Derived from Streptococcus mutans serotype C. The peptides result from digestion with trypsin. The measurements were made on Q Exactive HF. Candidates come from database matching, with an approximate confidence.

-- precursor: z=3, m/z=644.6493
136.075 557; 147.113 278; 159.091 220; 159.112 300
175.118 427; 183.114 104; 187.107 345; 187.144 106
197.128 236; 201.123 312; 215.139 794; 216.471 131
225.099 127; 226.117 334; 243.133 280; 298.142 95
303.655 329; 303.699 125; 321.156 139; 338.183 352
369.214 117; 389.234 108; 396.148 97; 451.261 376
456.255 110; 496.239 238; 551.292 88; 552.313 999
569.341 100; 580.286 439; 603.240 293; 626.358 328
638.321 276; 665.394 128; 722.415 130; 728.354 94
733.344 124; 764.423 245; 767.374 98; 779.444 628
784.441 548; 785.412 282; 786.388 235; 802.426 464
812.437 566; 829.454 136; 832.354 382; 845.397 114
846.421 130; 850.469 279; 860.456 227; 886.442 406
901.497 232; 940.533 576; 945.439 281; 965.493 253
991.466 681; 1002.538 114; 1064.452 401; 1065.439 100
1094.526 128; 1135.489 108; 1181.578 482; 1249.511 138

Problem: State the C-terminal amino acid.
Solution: Arginine, symbol R.

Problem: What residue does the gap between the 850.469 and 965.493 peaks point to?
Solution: The peaks are 115.024 apart, matching aspartate (D) with residue mass 115.027.

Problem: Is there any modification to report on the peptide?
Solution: No modifications to list.

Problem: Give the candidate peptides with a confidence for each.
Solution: ELIEEHSEDAGGLTIYR
Confidence: confident, 99%
Other possibilities: none

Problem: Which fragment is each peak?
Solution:
- y1, 175.118
- y2, 338.183
- y3, 451.261
- y4, 552.313
- y5, 665.394
- y6, 722.415
- y7, 779.444
- y8, 850.469
- y9, 965.493
- y10, 1094.526
- y11, 1181.578
- y15^2, 845.397
- b2, 243.133
- y2-NH3, 321.156
- b6-H2O, 733.344
- b9-H2O, 1064.452
- b10-H2O, 1135.489
- b12-H2O, 1249.511
- a2, 215.139
- internal EEH, 396.148
- immonium Y, 136.075